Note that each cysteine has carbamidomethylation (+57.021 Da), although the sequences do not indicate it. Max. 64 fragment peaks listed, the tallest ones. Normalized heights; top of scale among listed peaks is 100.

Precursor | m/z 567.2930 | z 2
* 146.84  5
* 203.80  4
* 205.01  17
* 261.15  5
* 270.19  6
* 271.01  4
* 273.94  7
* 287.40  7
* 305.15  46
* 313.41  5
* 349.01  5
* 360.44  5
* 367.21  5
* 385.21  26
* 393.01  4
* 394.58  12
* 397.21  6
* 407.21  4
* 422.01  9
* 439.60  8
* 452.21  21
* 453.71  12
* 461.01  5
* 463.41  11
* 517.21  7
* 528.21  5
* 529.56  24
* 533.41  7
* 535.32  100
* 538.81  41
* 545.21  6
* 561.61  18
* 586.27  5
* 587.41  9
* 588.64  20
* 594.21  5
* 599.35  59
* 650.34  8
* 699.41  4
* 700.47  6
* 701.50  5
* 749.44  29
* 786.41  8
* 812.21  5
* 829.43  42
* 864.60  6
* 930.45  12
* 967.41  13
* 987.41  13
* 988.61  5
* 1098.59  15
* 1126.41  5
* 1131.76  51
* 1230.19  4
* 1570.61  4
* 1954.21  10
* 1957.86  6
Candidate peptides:
1. RIDVDTETGK, probability 99%
Modified residues: none | Formula: C46H80N14O19 | Theoretical neutral mass: 1132.5724 Da | Matched intensity: 46% | Bond coverage: 8 of 9 | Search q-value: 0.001 | Protein: Formate-tetrahydrofolate ligase (fhs, A0A975BTN9) | Residues the ladder does not order: R1-I2
Ion assignments: b2 270.19 | y3 305.15 | b3-H2O 367.21 | b3 385.21 | y5-H2O 517.21 | y5 535.32 | b5 599.35 | y6 650.34 | b6 700.47 | y7 749.44 | b7 829.43 | y8 864.60 | b8 930.45 | b9 987.41 | b9 M+1 988.61

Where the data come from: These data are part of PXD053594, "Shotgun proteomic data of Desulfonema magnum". Material from Desulfonema magnum str. Montpellier was analysed. Sample conditions: material: cells; medium: succinate; extract: whole-cell lysate, in-solution tryptic digest (shotgun). The digest was prepared with trypsin. Instrument = Bruker Daltonics amaZon series. MS2 resolution: low (0.5 m/z tolerance).